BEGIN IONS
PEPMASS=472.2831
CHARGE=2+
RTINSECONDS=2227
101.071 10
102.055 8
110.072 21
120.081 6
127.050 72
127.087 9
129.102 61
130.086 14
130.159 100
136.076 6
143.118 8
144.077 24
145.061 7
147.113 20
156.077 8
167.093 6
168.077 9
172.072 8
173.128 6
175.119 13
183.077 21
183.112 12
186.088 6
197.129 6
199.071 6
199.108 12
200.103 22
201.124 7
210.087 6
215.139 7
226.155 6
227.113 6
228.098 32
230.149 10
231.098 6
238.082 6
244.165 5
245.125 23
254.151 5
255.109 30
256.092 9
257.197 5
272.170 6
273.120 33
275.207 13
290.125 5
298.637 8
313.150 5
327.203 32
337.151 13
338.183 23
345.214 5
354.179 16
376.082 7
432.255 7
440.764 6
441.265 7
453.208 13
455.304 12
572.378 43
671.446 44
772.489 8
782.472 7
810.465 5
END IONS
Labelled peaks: 129.102 y1-H2O; 130.086 y1-NH3; 144.077 a1; 147.113 y1; 172.072 b1; 245.125 a2; 255.109 b2-H2O; 256.092 b2-NH3; 257.197 y2-H2O; 273.120 b2; 275.207 y2; 327.203 int PTK; 354.179 b3-H2O; 572.378 y5; 671.446 y6; 772.489 y7
Peptide call: [+57.0215]-NTVVPTKK
Chance of being right: 90%
Modified residues: carbamidomethylation on the N-terminus
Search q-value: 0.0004
Source protein: Endoplasmic reticulum chaperone BiP (HSPA5, P11021)
Stretches of unproven order: V4-T6

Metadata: Sample from Homo sapiens. The study evaluates tape stripping of the stratum corneum as a non-invasive way to profile the skin proteome in actinic keratosis. Tape strips from lesional and normal skin of five patients were analysed by label-free LC-MS/MS, each in two technical replicate injections. Sample conditions: material: skin stratum corneum (tape strip); clinical group: normal skin. The proteins underwent trypsin digestion. Spectra were acquired by HCD fragmentation; the instrument was Q Exactive.